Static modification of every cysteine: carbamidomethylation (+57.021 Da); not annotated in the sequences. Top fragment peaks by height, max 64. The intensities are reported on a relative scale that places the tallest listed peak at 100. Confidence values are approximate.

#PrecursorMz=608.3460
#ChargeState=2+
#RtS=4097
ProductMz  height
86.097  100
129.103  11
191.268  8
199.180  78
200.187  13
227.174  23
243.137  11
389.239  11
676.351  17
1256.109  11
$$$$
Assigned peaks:
mz,ion
389.239,y3 +LEK
676.351,y6 +ESA
227.174,b2 +II
129.103,y1-H2O
199.180,a2
86.097,Imm-L/I
Candidates:
1. IIEAIESALEK - 0.90
Modified residues: none
Elemental formula: C54H94N12O19
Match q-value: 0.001
Neutral mass: 1214.677 Da
Order not shown by the fragments: E3-I5, E6-A8, L9-K11

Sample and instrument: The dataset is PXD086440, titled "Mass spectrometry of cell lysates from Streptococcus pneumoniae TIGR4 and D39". Species listed for the study: Streptococcus pneumoniae TIGR4 and Streptococcus pneumoniae D39. Sample conditions: strain: D39; genotype: wild type; material: cell lysate; extract: size-exclusion fractions 4-5, >10 kDa, SDS-PAGE band. The enzyme used for digestion was trypsin. The mass spectrometer was Q Exactive HF.